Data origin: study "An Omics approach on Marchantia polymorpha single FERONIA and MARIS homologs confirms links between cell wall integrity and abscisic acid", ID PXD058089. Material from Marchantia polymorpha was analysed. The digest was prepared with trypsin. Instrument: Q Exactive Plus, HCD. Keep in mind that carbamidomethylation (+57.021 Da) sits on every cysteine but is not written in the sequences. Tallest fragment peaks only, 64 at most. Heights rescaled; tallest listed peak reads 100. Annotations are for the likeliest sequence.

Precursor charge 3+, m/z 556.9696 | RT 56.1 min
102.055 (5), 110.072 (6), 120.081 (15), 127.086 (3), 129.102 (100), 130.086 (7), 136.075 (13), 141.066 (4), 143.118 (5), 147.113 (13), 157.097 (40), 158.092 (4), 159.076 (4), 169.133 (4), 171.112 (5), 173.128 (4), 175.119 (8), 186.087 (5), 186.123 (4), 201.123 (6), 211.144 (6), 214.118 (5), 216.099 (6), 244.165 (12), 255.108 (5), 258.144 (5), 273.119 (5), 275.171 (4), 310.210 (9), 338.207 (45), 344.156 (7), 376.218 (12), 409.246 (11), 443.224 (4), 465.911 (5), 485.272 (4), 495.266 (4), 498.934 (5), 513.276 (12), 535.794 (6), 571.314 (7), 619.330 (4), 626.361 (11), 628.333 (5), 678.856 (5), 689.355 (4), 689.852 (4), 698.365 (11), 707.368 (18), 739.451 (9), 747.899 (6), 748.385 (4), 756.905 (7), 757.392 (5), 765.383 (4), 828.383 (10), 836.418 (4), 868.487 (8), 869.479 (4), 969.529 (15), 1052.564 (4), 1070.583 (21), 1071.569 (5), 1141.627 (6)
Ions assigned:
mz,ion
102.055,imm. E
110.072,imm. H
129.102,a2
130.086,y1-NH3
141.066,internal GT-H2O
147.113,y1
157.097,b2
158.092,internal NA-CO
159.076,internal GT
186.087,internal NA
216.099,internal TN
255.108,internal GTN-H2O
258.144,y2-NH3
273.119,internal GTN
275.171,y2
344.156,internal GTNA
376.218,y3
485.272,y8++
495.266,y4-H2O
513.276,y4
535.794,y9++
571.314,y10++
619.330,y11-H2O++
626.361,y5
628.333,y11++
678.856,y12++
689.355,b14-NH3++
689.852,b14-NH3++ M+1
698.365,y13-H2O++
707.368,y13++
739.451,y6
747.899,y14-H2O++
748.385,y14-NH3++
756.905,y14++
868.487,y7
969.529,y8
1052.564,y9-H2O
1070.583,y9
1141.627,y10
Best match: GVVGTNATTEILHTQK
Estimated confidence: very strong, 99%
PTMs: none
Theoretical neutral mass: 1667.8842 Da
Mass error: +1.6 ppm
Share of listed intensity explained: 67%
Cleavages seen: 14 of 15
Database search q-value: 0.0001
Stretches of unproven order: G1-V2